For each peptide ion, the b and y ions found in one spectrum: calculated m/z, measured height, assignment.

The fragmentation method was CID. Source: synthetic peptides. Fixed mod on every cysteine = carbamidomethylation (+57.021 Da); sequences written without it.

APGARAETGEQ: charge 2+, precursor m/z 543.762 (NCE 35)
169.097 (rel. int. 0.02) b2
226.119 (rel. int. 0.03) b3
276.119 (rel. int. 0.03) y2
297.156 (rel. int. 0.03) b4
333.140 (rel. int. 0.06) y3
434.188 (rel. int. 0.21) y4
453.257 (rel. int. 0.10) b5
459.717 (rel. int. 0.03) y9 2+
470.728 (rel. int. 0.35) b10 2+
508.244 (rel. int. 0.72) y10 2+
524.294 (rel. int. 0.08) b6
563.231 (rel. int. 0.02) y5
634.268 (rel. int. 0.05) y6
653.337 (rel. int. 0.34) b7
754.384 (rel. int. 0.29) b8
790.369 (rel. int. 0.07) y7
811.406 (rel. int. 0.13) b9
861.406 (rel. int. 0.02) y8
918.428 (rel. int. 0.22) y9
940.448 (rel. int. 1.00) b10
1015.480 (rel. int. 0.01) y10

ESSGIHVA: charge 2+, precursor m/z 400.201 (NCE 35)
189.123 (rel. int. 0.05) y2
217.082 (rel. int. 0.02) b2
292.164 (rel. int. 0.23) y6 2+
304.114 (rel. int. 0.18) b3
306.143 (rel. int. 0.09) b6 2+
326.182 (rel. int. 1.00) y3
335.680 (rel. int. 0.01) y7 2+
355.677 (rel. int. 0.61) b7 2+
361.135 (rel. int. 0.06) b4
439.266 (rel. int. 0.17) y4
496.288 (rel. int. 0.20) y5
583.320 (rel. int. 0.10) y6
611.278 (rel. int. 0.01) b6
710.347 (rel. int. 0.05) b7

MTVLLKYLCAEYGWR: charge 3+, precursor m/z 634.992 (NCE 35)
233.095 (rel. int. 0.08) b2
332.164 (rel. int. 0.04) b3
355.666 (rel. int. 0.02) y5 2+
361.198 (rel. int. 0.05) y2
391.185 (rel. int. 0.02) y6 2+
418.220 (rel. int. 0.18) y3
445.248 (rel. int. 0.07) b4
471.200 (rel. int. 0.12) y7 2+
481.791 (rel. int. 0.01) b8 2+
527.742 (rel. int. 0.02) y8 2+
558.332 (rel. int. 0.12) b5
561.806 (rel. int. 0.03) b9 2+
581.283 (rel. int. 0.24) y4
597.325 (rel. int. 0.04) b10 2+
609.274 (rel. int. 0.04) y9 2+
661.846 (rel. int. 0.08) b11 2+
673.322 (rel. int. 0.21) y10 2+
686.427 (rel. int. 0.02) b6
710.326 (rel. int. 0.14) y5
729.864 (rel. int. 0.51) y11 2+
743.378 (rel. int. 0.04) b12 2+
771.888 (rel. int. 0.02) b13 2+
781.363 (rel. int. 0.16) y6
786.406 (rel. int. 0.58) y12 2+
835.940 (rel. int. 1.00) y13 2+
849.490 (rel. int. 0.04) b7
886.464 (rel. int. 0.31) y14 2+
941.393 (rel. int. 0.09) y7
962.574 (rel. int. 0.07) b8
1122.605 (rel. int. 0.03) b9
1193.642 (rel. int. 0.01) b10

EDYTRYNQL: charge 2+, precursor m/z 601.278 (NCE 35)
260.160 (rel. int. 0.07) y2
374.203 (rel. int. 0.15) y3
414.680 (rel. int. 0.03) b6 2+
471.701 (rel. int. 0.17) b7 2+
479.243 (rel. int. 0.02) y7 2+
535.731 (rel. int. 1.00) b8 2+
537.267 (rel. int. 0.09) y4
665.289 (rel. int. 0.23) b5
828.352 (rel. int. 0.43) b6
942.395 (rel. int. 0.19) b7
1070.454 (rel. int. 0.07) b8

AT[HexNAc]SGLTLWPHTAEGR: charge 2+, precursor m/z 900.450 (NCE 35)
361.183 (rel. int. 0.03) y3
432.220 (rel. int. 0.06) y4
477.233 (rel. int. 0.02) y8 2+
520.225 (rel. int. 0.04) b4
533.268 (rel. int. 0.06) y5
584.299 (rel. int. 0.07) y10 2+
633.309 (rel. int. 0.02) b5
640.841 (rel. int. 0.09) y11 2+
669.352 (rel. int. 0.06) y12 2+
670.327 (rel. int. 0.08) y6
684.843 (rel. int. 0.11) b11 2+
712.868 (rel. int. 0.14) y13 2+
720.362 (rel. int. 0.04) b12 2+
734.357 (rel. int. 0.03) b6
767.379 (rel. int. 1.00) y7
784.883 (rel. int. 0.09) b13 2+
813.394 (rel. int. 0.09) b14 2+
847.441 (rel. int. 0.08) b7
864.931 (rel. int. 0.06) y14 2+
953.459 (rel. int. 0.44) y8
1033.520 (rel. int. 0.03) b8
1066.543 (rel. int. 0.12) y9
1130.573 (rel. int. 0.03) b9
1167.591 (rel. int. 0.11) y10
1267.632 (rel. int. 0.04) b10
1280.675 (rel. int. 0.05) y11
1337.696 (rel. int. 0.01) y12
1368.679 (rel. int. 0.04) b11
1439.717 (rel. int. 0.01) b12
1568.759 (rel. int. 0.04) b13
1625.781 (rel. int. 0.03) b14

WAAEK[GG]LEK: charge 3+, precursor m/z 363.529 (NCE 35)
147.113 (rel. int. 0.36) y1
195.123 (rel. int. 0.01) y3 2+
258.124 (rel. int. 0.42) b2
276.155 (rel. int. 0.40) y2
316.192 (rel. int. 0.23) y4 2+
329.161 (rel. int. 0.07) b3
350.674 (rel. int. 0.18) b5 2+
380.714 (rel. int. 0.11) y5 2+
389.239 (rel. int. 0.54) y3
407.216 (rel. int. 0.14) b6 2+
416.232 (rel. int. 0.89) y6 2+
451.751 (rel. int. 1.00) y7 2+
458.203 (rel. int. 0.25) b4
471.738 (rel. int. 0.18) b7 2+
631.377 (rel. int. 0.05) y4
700.341 (rel. int. 0.02) b5
760.420 (rel. int. 0.02) y5
813.425 (rel. int. 0.01) b6

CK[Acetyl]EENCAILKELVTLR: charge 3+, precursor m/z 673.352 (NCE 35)
244.663 (rel. int. 0.02) y4 2+
288.203 (rel. int. 0.04) y2
295.118 (rel. int. 0.01) b4 2+
301.205 (rel. int. 0.01) y5 2+
331.143 (rel. int. 0.12) b2
352.139 (rel. int. 0.02) b5 2+
365.727 (rel. int. 0.01) y6 2+
389.251 (rel. int. 0.13) y3
429.774 (rel. int. 0.13) y7 2+
432.155 (rel. int. 0.08) b6 2+
460.186 (rel. int. 0.11) b3
467.673 (rel. int. 0.04) b7 2+
486.316 (rel. int. 0.12) y8 2+
488.319 (rel. int. 0.16) y4
524.215 (rel. int. 0.09) b8 2+
542.858 (rel. int. 0.06) y9 2+
578.377 (rel. int. 0.10) y10 2+
580.757 (rel. int. 0.08) b9 2+
589.229 (rel. int. 0.11) b4
601.403 (rel. int. 0.23) y5
644.805 (rel. int. 0.30) b10 2+
658.392 (rel. int. 0.26) y11 2+
703.272 (rel. int. 0.04) b5
709.326 (rel. int. 0.06) b11 2+
715.413 (rel. int. 0.27) y12 2+
730.446 (rel. int. 0.32) y6
765.868 (rel. int. 0.05) b12 2+
779.935 (rel. int. 0.43) y13 2+
815.402 (rel. int. 0.06) b13 2+
844.456 (rel. int. 1.00) y14 2+
858.541 (rel. int. 0.23) y7
863.302 (rel. int. 0.04) b6
865.926 (rel. int. 0.04) b14 2+
922.468 (rel. int. 0.09) b15 2+
929.509 (rel. int. 0.14) y15 2+
934.339 (rel. int. 0.10) b7
971.625 (rel. int. 0.15) y8
1047.423 (rel. int. 0.05) b8
1084.709 (rel. int. 0.08) y9
1155.746 (rel. int. 0.01) y10
1160.507 (rel. int. 0.05) b9

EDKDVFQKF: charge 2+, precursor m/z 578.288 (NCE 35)
244.603 (rel. int. 0.01) b4 2+
294.181 (rel. int. 0.14) y2
422.240 (rel. int. 0.35) y3
488.199 (rel. int. 0.04) b4
495.748 (rel. int. 1.00) b8 2+
513.766 (rel. int. 0.02) y8 2+
569.308 (rel. int. 0.64) y4
587.267 (rel. int. 0.03) b5
734.336 (rel. int. 0.53) b6
862.394 (rel. int. 0.25) b7
990.489 (rel. int. 0.02) b8
1026.526 (rel. int. 0.01) y8

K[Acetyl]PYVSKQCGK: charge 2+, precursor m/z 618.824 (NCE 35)
204.134 (rel. int. 0.04) y2
268.166 (rel. int. 0.21) b2
354.179 (rel. int. 0.04) y6 2+
364.165 (rel. int. 0.16) y3
403.713 (rel. int. 0.02) y7 2+
431.229 (rel. int. 0.50) b3
485.245 (rel. int. 0.59) y8 2+
492.223 (rel. int. 0.14) y4
517.260 (rel. int. 0.03) b8 2+
530.297 (rel. int. 0.41) b4
533.771 (rel. int. 0.66) y9 2+
545.771 (rel. int. 0.10) b9 2+
707.350 (rel. int. 1.00) y6
745.424 (rel. int. 0.11) b6
806.419 (rel. int. 0.53) y7
873.483 (rel. int. 0.08) b7
969.482 (rel. int. 0.63) y8
1033.514 (rel. int. 0.08) b8
1066.535 (rel. int. 0.36) y9
1090.535 (rel. int. 0.07) b9

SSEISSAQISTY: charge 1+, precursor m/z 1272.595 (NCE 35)
417.198 (rel. int. 0.02) b4
483.245 (rel. int. 0.01) y4
504.230 (rel. int. 0.03) b5
591.262 (rel. int. 0.03) b6
611.304 (rel. int. 0.10) y5
662.299 (rel. int. 0.07) b7
682.341 (rel. int. 0.02) y6
769.373 (rel. int. 0.03) y7
790.358 (rel. int. 0.24) b8
856.405 (rel. int. 0.07) y8
903.442 (rel. int. 1.00) b9
969.489 (rel. int. 0.04) y9
990.474 (rel. int. 0.19) b10
1091.521 (rel. int. 0.29) b11
1098.531 (rel. int. 0.02) y10

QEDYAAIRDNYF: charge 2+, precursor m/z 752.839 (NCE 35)
329.150 (rel. int. 0.07) y2
373.135 (rel. int. 0.06) b3
443.193 (rel. int. 0.01) y3
474.233 (rel. int. 0.01) b8 2+
531.746 (rel. int. 0.02) b9 2+
536.199 (rel. int. 0.07) b4
558.219 (rel. int. 0.03) y4
566.775 (rel. int. 0.03) y9 2+
588.768 (rel. int. 0.13) b10 2+
607.236 (rel. int. 0.09) b5
624.288 (rel. int. 0.02) y10 2+
670.299 (rel. int. 1.00) b11 2+
678.273 (rel. int. 0.14) b6
688.810 (rel. int. 0.03) y11 2+
714.321 (rel. int. 0.52) y5
791.357 (rel. int. 0.23) b7
827.405 (rel. int. 0.22) y6
898.442 (rel. int. 0.25) y7
947.458 (rel. int. 0.16) b8
969.479 (rel. int. 0.23) y8
1062.485 (rel. int. 0.06) b9
1132.542 (rel. int. 0.08) y9
1176.528 (rel. int. 0.15) b10
1247.569 (rel. int. 0.03) y10
1339.591 (rel. int. 0.02) b11

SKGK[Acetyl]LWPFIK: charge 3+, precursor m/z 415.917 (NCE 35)
147.113 (rel. int. 0.02) y1
216.134 (rel. int. 0.05) b2
222.134 (rel. int. 0.02) b4 2+
252.663 (rel. int. 0.26) y4 2+
260.197 (rel. int. 0.10) y2
278.676 (rel. int. 0.08) b5 2+
345.702 (rel. int. 0.11) y5 2+
371.716 (rel. int. 1.00) b6 2+
402.244 (rel. int. 0.04) y6 2+
407.265 (rel. int. 0.10) y3
443.261 (rel. int. 0.08) b4
493.777 (rel. int. 0.02) b8 2+
504.318 (rel. int. 0.93) y4
515.808 (rel. int. 0.02) y8 2+
550.319 (rel. int. 0.06) b9 2+
556.345 (rel. int. 0.13) b5
690.397 (rel. int. 0.12) y5
742.425 (rel. int. 0.08) b6